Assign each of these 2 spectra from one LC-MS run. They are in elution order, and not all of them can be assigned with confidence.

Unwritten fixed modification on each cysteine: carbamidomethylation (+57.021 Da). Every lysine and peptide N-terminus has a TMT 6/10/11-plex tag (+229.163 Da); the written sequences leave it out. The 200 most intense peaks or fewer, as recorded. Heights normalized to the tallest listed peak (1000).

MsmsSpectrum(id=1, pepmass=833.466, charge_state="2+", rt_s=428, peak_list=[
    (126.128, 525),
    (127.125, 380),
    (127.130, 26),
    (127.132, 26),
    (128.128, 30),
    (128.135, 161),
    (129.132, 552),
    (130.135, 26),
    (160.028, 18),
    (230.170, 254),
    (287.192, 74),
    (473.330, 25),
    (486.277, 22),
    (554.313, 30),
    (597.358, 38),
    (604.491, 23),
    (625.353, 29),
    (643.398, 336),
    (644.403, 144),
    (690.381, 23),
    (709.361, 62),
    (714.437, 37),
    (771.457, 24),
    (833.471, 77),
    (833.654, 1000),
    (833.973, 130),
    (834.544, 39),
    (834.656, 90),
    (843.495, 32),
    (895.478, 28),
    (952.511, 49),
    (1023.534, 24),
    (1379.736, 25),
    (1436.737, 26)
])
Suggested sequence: GPP(+15.99)GAAGAAGAP(+15.99)GPK [70%]
Neutral mass: 1664.917 Da
Assigned peaks: 126.128 = reporter, 127.125 = reporter, 127.130 = reporter, 127.132 = reporter, 128.128 = reporter, 128.135 = reporter, 129.132 = reporter, 130.135 = reporter, 230.170 = tag ion, 287.192 = b1, 473.330 = y2, 554.313 = b4, 597.358 = a5, 625.353 = b5, 643.398 = y4, 644.403 = y4 isotope, 690.381 = y14 2+, 714.437 = y5, 771.457 = y6, 833.471 = prec 2+, 833.973 = prec 2+ isotope, 895.478 = b9, 952.511 = b10, 1023.534 = b11, 1379.736 = y14

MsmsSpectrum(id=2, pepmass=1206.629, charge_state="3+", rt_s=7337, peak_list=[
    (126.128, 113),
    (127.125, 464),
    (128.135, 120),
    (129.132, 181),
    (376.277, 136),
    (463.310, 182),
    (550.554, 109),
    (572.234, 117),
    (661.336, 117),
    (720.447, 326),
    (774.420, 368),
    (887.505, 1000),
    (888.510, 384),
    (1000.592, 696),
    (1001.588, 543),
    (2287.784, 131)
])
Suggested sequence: ESNTILLPSNTGDISSMVTQAMTIYGSLSK with an M+1 precursor [55%]
Neutral mass: 3616.865 Da (M+1 peak)
Assigned peaks: 126.128 = reporter, 127.125 = reporter, 128.135 = reporter, 129.132 = reporter, 376.277 = y1, 463.310 = y2, 572.234 = int(PSNTGD), 661.336 = b4, 720.447 = y5, 774.420 = b5, 887.505 = b6, 888.510 = b6 isotope, 1000.592 = b7, 1001.588 = b7 isotope

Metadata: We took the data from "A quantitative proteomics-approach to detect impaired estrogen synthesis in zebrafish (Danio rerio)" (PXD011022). Origin (species): Danio rerio. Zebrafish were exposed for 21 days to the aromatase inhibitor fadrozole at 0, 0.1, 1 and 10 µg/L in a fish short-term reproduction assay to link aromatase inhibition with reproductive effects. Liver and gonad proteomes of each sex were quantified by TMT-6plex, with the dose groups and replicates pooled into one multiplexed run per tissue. Digested with trypsin. The data come from Q Exactive.